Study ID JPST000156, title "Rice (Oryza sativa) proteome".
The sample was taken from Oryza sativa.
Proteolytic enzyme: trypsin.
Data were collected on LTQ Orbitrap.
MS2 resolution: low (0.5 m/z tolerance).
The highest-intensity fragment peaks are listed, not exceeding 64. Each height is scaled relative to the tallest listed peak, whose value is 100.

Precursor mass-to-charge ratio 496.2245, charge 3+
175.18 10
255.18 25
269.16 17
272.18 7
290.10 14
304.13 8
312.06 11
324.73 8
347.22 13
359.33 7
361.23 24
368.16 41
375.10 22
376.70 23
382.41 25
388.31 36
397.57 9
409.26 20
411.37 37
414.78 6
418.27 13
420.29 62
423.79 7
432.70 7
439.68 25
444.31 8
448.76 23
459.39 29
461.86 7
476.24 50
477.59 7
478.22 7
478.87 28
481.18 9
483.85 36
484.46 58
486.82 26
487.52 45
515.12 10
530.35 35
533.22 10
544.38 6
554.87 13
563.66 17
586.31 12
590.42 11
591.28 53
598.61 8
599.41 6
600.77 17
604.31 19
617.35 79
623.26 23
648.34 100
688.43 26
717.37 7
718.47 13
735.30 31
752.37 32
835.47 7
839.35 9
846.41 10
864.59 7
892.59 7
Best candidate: MHIIQESGDDADR 0.99
Mods: none
Formula: C59H95N19O24S
Precursor error: -0.1 ppm
Explained intensity: 47%
Backbone bonds with an ion: 9 of 12
Protein match: Acetyl-CoA carboxylase 2 (ACC2, B9FK36)
Position in protein: 1266-1278
Species: Oryza sativa
Neutral mass: 1485.652 Da
Order taken from the database: M1-H2, I3-Q5
Ion assignments: 648.34 is y6; 420.29 is b7^2; 591.28 is y5; 476.24 is y4; 368.16 is y7^2; 411.37 is b7-H2O^2; 752.37 is b6; 735.30 is y7; 361.23 is y3; 623.26 is b5; 448.76 is b8^2; 376.70 is b6^2; 563.66 is b10^2; 269.16 is b2; 290.10 is y2; 554.87 is b10-H2O^2; 590.42 is b11-H2O^2; 846.41 is y8-H2O; 175.18 is y1; 839.35 is b7; 324.73 is y6^2; 359.33 is y7-H2O^2; 717.37 is y7-H2O; 423.79 is y8-H2O^2; 432.70 is y8^2; 272.18 is y2-H2O; 544.38 is y10-H2O^2